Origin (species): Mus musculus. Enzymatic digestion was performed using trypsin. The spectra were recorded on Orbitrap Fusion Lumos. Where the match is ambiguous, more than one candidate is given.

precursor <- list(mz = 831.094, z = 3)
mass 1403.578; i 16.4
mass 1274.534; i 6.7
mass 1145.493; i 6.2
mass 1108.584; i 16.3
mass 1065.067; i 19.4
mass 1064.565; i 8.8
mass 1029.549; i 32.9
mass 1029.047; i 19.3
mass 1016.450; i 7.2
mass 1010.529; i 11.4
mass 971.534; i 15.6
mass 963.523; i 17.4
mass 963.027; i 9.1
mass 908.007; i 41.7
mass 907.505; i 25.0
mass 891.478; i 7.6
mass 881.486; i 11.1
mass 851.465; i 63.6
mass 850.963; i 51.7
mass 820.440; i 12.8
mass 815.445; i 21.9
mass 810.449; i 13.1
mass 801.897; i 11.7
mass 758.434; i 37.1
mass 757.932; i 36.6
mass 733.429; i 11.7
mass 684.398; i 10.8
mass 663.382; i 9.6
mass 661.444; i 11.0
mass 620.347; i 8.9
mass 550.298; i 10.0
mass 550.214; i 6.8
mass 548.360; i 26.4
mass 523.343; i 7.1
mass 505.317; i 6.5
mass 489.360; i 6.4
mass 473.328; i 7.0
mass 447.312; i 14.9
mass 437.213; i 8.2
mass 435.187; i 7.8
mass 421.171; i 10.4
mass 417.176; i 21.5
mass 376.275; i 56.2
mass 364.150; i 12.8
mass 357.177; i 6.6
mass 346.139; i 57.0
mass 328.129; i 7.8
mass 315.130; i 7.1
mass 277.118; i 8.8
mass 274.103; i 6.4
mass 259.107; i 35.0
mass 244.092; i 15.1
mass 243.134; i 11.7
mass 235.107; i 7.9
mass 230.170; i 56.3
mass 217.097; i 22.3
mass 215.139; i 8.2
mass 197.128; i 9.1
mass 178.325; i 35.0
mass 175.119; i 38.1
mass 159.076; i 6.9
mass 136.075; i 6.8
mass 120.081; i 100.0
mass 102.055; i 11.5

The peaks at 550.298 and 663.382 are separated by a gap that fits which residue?
They sit 113.084 apart, and that matches leucine or isoleucine (L/I) (residue mass 113.084).

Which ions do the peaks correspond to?
mz,ion
175.119,y1 +R
437.213,y3 +FD
550.298,y4 +L
663.382,y5 +L
810.449,y6 +F
881.486,y7 +A
1010.529,y8 +E
684.398,y9²⁺ +K[+229.1629]
757.932,y10²⁺ +F
815.445,y11²⁺ +D
850.963,y12²⁺ +A
907.505,y13²⁺ +I
971.534,y14²⁺ +Q
1029.047,y15²⁺ +D
1064.565,y16²⁺ +A
277.118,b2 +[+42.0106]-SF
364.150,b3 +S
435.187,b4 +A
550.214,b5 +D
963.027,y14-NH3²⁺
259.107,b2-H2O
346.139,b3-H2O
417.176,b4-H2O
102.055,a1
159.076,int. SA
217.097,int. FS-H2O
235.107,int. FS
244.092,int. DQ
274.103,int. SAD
315.130,int. ADQ
357.177,int. DQI
421.171,int. FSAD
120.081,Imm-F
230.170,tag ion
758.434,y10²⁺ iso1
851.465,y12²⁺ iso1
908.007,y13²⁺ iso1
963.523,y14-NH3²⁺ iso1
1029.549,y15²⁺ iso1
1065.067,y16²⁺ iso1

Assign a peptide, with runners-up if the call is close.
[+42.0106]-SFSADQIADFK[+229.1629]EAFLLFDR [confident]

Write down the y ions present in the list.
y1, y3, y4, y5, y6, y7, y8, y9, y10, y11, y12, y13, y14, y15 and y16.

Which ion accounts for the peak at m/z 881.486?
At m/z 881.486 the ion is y7, which denotes the last 7 residues (AFLLFDR), charge 1+.

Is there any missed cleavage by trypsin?
1 missed: after K11.